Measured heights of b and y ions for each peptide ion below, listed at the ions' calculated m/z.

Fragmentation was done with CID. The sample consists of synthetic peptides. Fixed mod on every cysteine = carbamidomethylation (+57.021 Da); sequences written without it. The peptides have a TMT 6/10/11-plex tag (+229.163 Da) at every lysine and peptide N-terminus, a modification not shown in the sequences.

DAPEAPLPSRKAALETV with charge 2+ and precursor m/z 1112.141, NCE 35
345.197 40 b1
416.234 30 b2
513.287 10 b3
632.348 20 b10^2+
642.330 70 b4
713.367 70 b5
755.961 60 y12^2+
791.480 130 y13^2+
810.977 30 b11^2+
846.496 20 b12^2+
856.001 20 y14^2+
882.014 80 b13^2+
904.528 60 y15^2+
923.504 50 b7
938.556 80 b14^2+
940.046 999 y16^2+
1003.078 230 b15^2+
1053.602 40 b16^2+
1263.689 10 b10
1300.779 90 y10
1510.915 90 y12
1581.953 50 y13
1808.048 40 y15
1879.085 60 y16

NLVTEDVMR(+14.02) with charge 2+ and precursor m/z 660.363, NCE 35
189.135 50 y1
320.175 20 y2
344.213 210 b1
419.243 679 y3
457.297 240 b2
534.270 160 y4
556.366 300 b3
764.361 210 y6
786.456 130 b5
863.429 220 y7
901.483 999 b6
976.513 190 y8
1000.551 270 b7
1131.592 220 b8

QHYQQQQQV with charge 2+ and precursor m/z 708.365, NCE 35
246.145 20 y2
358.229 30 b1
374.203 20 y3
393.708 10 b4^2+
457.738 20 b5^2+
495.288 70 b2
502.262 20 y4
521.767 80 b6^2+
529.754 40 y8^2+
585.796 390 b7^2+
630.321 50 y5
649.826 999 b8^2+
658.351 140 b3
758.379 30 y6
786.410 150 b4
914.468 140 b5
921.442 20 y7
1042.527 160 b6
1058.501 30 y8
1170.585 100 b7

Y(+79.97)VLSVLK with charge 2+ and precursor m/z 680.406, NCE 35
376.276 849 y1
473.200 539 b1
489.360 999 y2
572.268 470 b2
588.428 370 y3
675.460 210 y4
685.352 220 b3
772.384 100 b4
788.544 519 y5
871.453 220 b5
887.613 440 y6
984.537 599 b6

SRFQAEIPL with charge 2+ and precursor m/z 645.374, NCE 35
229.155 240 y2
342.239 20 y3
374.719 20 b4^2+
410.237 40 b5^2+
473.303 20 b2
474.759 999 b6^2+
531.301 939 b7^2+
579.827 200 b8^2+
748.430 10 b4
819.467 30 b5
948.510 310 b6
1061.594 689 b7

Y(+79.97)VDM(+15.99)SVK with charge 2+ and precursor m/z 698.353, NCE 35
376.276 559 y1
473.200 140 b1
475.344 130 y2
562.376 130 y3
572.268 90 b2
687.295 999 b3
709.412 559 y4
824.439 100 y5
834.331 70 b4
921.363 50 b5
923.507 130 y6
1020.431 100 b6

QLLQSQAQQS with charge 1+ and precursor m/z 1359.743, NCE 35
471.313 517 b2
584.397 689 b3
712.456 999 b4
776.353 34 y7
799.488 448 b5
889.437 34 y8
927.546 896 b6
998.583 758 b7
1002.521 34 y9
1126.642 758 b8
1254.700 310 b9

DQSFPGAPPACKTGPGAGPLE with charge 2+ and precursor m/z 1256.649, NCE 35
473.256 60 b2
543.277 10 y6
560.288 170 b3
640.330 50 y7
697.352 50 y8
707.356 559 b4
790.919 50 y14^2+
798.399 20 y9
804.409 40 b5
857.953 30 b12^2+
861.430 260 b6
903.474 50 y17^2+
908.477 50 b13^2+
932.468 789 b7
936.988 40 b14^2+
985.514 10 b15^2+
1014.025 80 b16^2+
1029.520 40 b8
1049.543 190 b17^2+
1078.054 120 b18^2+
1126.573 40 b9
1155.657 60 y10
1183.122 90 b20^2+
1197.610 30 b10
1315.688 70 y11
1357.641 20 b11
1386.725 50 y12
1483.778 90 y13
1580.830 999 y14
1651.868 50 y15
1708.889 40 y16
1714.899 40 b12
1805.942 400 y17
1815.946 40 b13
1872.968 50 b14
1953.010 30 y18

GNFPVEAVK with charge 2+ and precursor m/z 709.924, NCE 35
287.192 50 b1
376.276 599 y1
401.235 280 b2
475.344 160 y2
509.810 10 y7^2+
546.381 420 y3
548.303 599 b3
645.356 60 b4
675.424 210 y4
744.424 160 b5
774.492 80 y5
871.545 999 y6
873.467 420 b6
944.504 220 b7
1018.613 180 y7
1043.572 440 b8
1132.656 70 y8

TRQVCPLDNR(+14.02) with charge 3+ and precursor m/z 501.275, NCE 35
189.135 30 y1
244.163 20 b2^2+
303.178 480 y2
394.690 10 y6^2+
437.742 70 b5^2+
486.268 60 b6^2+
487.319 50 b2
542.810 50 b7^2+
600.324 999 b8^2+
628.341 80 y5
657.345 70 b9^2+
714.446 20 b4

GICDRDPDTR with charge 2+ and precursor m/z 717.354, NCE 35
276.167 682 y2
416.221 17 b5^2+
488.246 599 y4
522.261 83 b7^2+
560.306 33 b3
579.774 33 b8^2+
603.273 50 y5
630.298 33 b9^2+
675.333 233 b4
759.374 83 y6
831.434 17 b5
946.461 999 b6
1158.541 733 b8
1259.589 17 b9